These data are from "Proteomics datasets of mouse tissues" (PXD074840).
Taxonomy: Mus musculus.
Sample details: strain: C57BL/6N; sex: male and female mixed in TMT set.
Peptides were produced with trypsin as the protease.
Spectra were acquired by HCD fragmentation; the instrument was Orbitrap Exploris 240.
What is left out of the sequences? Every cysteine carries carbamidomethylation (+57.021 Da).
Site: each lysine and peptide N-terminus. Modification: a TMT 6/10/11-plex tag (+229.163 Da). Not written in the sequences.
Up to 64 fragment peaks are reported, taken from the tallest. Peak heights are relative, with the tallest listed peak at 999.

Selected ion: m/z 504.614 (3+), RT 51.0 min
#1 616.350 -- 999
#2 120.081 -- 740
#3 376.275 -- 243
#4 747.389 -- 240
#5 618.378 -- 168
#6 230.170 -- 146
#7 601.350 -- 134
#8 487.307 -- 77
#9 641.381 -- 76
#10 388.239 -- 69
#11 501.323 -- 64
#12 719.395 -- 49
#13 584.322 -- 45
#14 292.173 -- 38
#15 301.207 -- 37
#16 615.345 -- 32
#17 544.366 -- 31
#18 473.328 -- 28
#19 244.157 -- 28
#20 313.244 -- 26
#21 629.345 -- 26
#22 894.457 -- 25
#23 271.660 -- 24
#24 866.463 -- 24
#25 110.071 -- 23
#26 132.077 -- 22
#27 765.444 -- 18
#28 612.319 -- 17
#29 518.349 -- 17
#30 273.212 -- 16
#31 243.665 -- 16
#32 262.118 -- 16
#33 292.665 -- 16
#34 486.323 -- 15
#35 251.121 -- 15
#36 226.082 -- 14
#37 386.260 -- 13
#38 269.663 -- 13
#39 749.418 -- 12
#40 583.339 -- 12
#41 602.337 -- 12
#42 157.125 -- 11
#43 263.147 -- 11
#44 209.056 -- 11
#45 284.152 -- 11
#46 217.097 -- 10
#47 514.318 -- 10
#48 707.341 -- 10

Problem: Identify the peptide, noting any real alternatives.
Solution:
#1 ASLDMFNQK 99%

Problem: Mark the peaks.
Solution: 120.081 (imm F) | 230.170 (intact tag) | 244.157 (y2-NH3++) | 262.118 (int. FN) | 273.212 (a1) | 301.207 (b1) | 376.275 (y1) | 388.239 (b2) | 473.328 (a3) | 486.323 (y2-H2O) | 487.307 (y2-NH3) | 501.323 (b3) | 601.350 (y3-NH3) | 616.350 (b4) | 618.378 (y3) | 719.395 (a5) | 747.389 (b5) | 765.444 (y4) | 866.463 (a6) | 894.457 (b6)

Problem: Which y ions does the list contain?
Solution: y1, y3 and y4.

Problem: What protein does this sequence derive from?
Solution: Hydroxymethylglutaryl-CoA synthase, mitochondrial (Hmgcs2, P54869), residues 359 to 367.